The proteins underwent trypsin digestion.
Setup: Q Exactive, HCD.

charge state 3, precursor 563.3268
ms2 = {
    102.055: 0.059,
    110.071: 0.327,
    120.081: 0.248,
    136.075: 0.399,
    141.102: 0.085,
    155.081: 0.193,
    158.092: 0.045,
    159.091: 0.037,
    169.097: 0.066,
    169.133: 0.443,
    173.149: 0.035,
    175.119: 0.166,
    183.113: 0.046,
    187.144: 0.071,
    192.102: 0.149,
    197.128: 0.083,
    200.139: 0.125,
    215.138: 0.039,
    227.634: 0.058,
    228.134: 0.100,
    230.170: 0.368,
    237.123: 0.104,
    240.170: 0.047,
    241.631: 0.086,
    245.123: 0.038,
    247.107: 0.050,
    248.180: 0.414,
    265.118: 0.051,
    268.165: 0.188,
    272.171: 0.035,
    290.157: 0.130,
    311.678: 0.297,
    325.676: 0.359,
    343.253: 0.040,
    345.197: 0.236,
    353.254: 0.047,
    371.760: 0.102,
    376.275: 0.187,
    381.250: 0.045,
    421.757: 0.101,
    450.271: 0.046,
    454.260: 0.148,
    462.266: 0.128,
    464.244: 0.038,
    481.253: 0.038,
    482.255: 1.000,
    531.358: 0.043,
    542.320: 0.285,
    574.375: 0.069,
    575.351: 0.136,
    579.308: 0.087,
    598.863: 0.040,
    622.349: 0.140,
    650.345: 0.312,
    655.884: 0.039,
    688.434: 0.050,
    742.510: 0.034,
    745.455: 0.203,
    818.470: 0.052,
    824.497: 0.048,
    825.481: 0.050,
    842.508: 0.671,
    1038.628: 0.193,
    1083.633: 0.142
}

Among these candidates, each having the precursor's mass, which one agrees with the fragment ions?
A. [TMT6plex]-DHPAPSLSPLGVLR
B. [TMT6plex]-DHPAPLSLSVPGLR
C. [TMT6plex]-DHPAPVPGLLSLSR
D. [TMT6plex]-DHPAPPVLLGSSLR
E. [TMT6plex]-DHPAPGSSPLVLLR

C = [TMT6plex]-DHPAPVPGLLSLSR. Matched b and y ions per candidate: 9 for A, 9 for B, 15 for C, 11 for D and 9 for E.

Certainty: near certain, 99%
Ion assignments:
- 110.071: imm H
- 141.102: PA-CO internal
- 155.081: PG internal
- 158.092: y1-NH3
- 169.097: PA internal
- 169.133: PV-CO internal
- 175.119: y1
- 197.128: PV internal
- 230.170: whole tag
- 241.631: b2++
- 245.123: y2-NH3
- 268.165: APV internal
- 290.157: b3++
- 325.676: b4++
- 345.197: b1
- 381.250: PGLL internal
- 421.757: y8++
- 454.260: a2
- 462.266: y4
- 464.244: b2-H2O
- 482.255: b2
- 575.351: y5
- 579.308: b3
- 622.349: a4
- 650.345: b4
- 688.434: y6
- 745.455: y7
- 824.497: y8-H2O
- 825.481: y8-NH3
- 842.508: y8
- 1038.628: y10